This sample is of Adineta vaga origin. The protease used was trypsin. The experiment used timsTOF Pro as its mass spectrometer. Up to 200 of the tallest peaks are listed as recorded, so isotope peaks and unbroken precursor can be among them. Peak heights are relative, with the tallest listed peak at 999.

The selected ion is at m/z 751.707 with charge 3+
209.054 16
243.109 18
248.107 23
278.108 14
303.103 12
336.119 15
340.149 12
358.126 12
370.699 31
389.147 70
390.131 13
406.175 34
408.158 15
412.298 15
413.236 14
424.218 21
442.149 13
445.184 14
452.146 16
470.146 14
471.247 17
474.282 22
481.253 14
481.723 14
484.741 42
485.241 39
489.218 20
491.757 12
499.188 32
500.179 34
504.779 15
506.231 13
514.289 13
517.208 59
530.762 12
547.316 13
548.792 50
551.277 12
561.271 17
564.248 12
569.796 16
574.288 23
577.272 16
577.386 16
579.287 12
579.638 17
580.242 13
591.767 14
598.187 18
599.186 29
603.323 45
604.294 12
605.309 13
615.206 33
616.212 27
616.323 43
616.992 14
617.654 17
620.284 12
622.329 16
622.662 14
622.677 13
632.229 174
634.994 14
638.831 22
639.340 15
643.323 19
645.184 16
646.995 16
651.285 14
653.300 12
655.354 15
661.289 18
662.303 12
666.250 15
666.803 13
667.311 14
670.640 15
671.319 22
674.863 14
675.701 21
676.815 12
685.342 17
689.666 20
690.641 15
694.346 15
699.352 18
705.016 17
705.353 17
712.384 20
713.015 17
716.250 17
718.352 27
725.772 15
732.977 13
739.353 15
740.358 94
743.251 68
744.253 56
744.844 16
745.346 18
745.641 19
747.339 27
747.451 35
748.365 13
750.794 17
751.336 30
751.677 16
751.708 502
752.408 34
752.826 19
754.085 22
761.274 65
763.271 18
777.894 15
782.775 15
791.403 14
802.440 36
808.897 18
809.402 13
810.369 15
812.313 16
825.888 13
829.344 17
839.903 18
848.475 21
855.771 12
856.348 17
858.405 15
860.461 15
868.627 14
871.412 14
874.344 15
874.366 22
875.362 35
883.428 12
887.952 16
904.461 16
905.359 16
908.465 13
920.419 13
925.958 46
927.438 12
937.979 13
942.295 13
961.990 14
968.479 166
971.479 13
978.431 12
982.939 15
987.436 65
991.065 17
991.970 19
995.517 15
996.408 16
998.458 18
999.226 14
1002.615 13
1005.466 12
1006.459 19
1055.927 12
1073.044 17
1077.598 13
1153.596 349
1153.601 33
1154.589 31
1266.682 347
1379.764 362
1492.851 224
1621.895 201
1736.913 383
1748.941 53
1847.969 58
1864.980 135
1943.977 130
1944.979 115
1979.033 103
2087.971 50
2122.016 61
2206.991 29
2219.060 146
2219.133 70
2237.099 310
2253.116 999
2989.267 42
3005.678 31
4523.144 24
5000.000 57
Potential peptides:
1. [Gln->pyro-Glu]-QYNQDEIILGKPMHEWLR (almost certain)
PTMs: cyclisation to pyroglutamate on the N-terminus; Chemical formula: C102H153N27O29S; Monoisotopic mass: 2252.1048 Da; Intensity explained: 59%; Cleavages seen: 14 of 17; Observed mass: 2252.099 Da
Peaks accounted for:
* 243.109 = int NQ
* 370.699 = y5^2
* 389.147 = b3
* 406.175 = int YNQ
* 471.247 = int DEII
* 474.282 = y3
* 484.741 = y7^2
* 485.241 = y7^2 iso1
* 499.188 = b4-H2O
* 500.179 = b4-NH3
* 517.208 = b4
* 548.792 = y8^2
* 603.323 = y4
* 615.206 = b5-NH3
* 616.212 = b5-NH3 iso1
* 622.329 = y15^3
* 622.662 = y15^3 iso1
* 632.229 = b5
* 643.323 = b11^2
* 743.251 = b6-H2O
* 744.253 = b6-H2O iso1
* 748.365 = b13-H2O^2
* 751.708 = precursor^3
* 761.274 = b6
* 802.440 = y13-H2O^2
* 825.888 = b14^2
* 856.348 = b7-H2O
* 860.461 = y14-NH3^2
* 871.412 = y6
* 874.366 = b7
* 968.479 = y7
* 987.436 = b8
* 1153.596 = y9
* 1266.682 = y10
* 1379.764 = y11
* 1492.851 = y12
* 1621.895 = y13
* 1736.913 = y14
* 1847.969 = y15-NH3
* 1864.980 = y15
* 1979.033 = y16
* 2253.116 = precursor